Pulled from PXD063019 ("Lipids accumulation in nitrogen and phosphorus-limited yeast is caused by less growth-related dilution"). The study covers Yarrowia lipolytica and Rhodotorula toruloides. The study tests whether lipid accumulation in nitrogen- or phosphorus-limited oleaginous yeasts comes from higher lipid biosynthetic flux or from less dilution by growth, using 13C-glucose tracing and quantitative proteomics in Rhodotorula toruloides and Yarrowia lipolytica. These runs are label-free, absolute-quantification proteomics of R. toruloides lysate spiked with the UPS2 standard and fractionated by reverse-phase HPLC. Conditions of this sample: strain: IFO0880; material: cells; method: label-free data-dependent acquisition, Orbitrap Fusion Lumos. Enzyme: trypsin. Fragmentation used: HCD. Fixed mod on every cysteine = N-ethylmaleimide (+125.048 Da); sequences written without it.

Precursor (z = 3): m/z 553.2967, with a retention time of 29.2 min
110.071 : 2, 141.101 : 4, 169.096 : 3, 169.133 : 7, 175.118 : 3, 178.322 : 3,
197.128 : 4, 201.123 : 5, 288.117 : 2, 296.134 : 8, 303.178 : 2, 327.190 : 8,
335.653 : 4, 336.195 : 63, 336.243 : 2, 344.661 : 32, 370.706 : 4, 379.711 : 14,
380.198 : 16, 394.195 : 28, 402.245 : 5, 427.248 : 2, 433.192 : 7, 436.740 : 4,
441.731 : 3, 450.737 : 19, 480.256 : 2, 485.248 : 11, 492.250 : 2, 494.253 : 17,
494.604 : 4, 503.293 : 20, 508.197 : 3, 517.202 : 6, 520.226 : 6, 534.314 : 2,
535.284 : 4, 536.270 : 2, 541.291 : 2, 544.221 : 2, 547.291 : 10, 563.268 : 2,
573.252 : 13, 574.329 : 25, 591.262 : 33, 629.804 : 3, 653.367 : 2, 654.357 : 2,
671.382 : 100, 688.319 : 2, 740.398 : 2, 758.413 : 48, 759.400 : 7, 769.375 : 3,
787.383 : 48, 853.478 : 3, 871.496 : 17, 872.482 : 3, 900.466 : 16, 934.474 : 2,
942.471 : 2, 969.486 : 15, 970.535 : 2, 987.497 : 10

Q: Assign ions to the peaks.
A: 175.12: y1 +R, 303.18: y2 +Q, 402.25: y3 +V, 503.29: y4 +T, 574.33: y5 +A, 671.38: y6 +P, 336.20: y6^2, 758.41: y7 +S, 379.71: y7^2, 871.50: y8 +L, 534.31: y10^2 +PV, 296.13: b3 +SAH, 433.19: b4 +H, 520.23: b5 +S, 591.26: b6 +A, 688.32: b7 +P, 344.66: b7^2, 787.38: b8 +V, 394.20: b8^2, 900.47: b9 +L, 450.74: b9^2, 987.50: b10 +S, 494.25: b10^2, 653.37: y6-H2O, 654.36: y6-NH3, 327.19: y6-H2O^2, 740.40: y7-H2O, 370.71: y7-H2O^2, 427.25: y8-H2O^2, 573.25: b6-H2O, 335.65: b7-H2O^2, 769.38: b8-H2O, 441.73: b9-H2O^2, 969.49: b10-H2O, 485.25: b10-H2O^2, 563.27: a6, 547.29: parent-H2O^3, 141.10: int(AP-CO), 169.10: int(AP), 169.13: int(PV-CO), 197.13: int(PV), 201.12: int(LS), 110.07: imm. H

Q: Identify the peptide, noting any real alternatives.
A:
  SAHHSAPVLSPATVQR | almost certain

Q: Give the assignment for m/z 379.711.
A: m/z 379.711, ion y7^2, the last 7 residues (SPATVQR), charge 2+.